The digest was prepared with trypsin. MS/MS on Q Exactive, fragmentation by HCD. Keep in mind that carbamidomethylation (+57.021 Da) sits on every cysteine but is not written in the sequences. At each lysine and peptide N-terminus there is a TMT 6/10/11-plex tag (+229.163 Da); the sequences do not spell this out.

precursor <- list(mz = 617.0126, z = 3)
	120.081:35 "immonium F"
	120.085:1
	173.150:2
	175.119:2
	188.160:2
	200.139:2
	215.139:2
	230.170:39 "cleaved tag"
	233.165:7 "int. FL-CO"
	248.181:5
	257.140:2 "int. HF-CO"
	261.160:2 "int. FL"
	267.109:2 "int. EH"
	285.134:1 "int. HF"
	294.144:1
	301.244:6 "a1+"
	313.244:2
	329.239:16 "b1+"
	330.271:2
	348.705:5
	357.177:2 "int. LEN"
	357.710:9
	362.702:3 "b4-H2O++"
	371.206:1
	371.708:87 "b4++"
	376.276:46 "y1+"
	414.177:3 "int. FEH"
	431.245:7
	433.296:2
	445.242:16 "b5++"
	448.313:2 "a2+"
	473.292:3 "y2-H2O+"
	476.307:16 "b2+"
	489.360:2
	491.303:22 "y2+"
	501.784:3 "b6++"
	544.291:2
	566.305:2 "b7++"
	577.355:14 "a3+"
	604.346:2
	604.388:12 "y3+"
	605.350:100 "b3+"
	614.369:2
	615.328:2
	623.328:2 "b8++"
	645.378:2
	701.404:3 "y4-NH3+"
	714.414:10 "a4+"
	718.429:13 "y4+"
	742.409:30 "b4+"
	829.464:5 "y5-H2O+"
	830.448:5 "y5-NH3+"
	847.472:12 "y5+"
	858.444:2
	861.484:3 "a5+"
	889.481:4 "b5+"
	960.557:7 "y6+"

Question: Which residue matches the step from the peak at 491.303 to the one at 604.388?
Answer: Gap 113.085: leucine or isoleucine (L/I), residue mass 113.084.

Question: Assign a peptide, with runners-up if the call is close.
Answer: VFEHFLENLDK, 99%

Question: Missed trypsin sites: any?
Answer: No missed sites.

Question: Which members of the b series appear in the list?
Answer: b1, b2, b3, b4, b5, b6, b7 and b8.

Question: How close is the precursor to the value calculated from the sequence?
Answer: The calculated m/z is 617.0135, so the error is -1.5 ppm.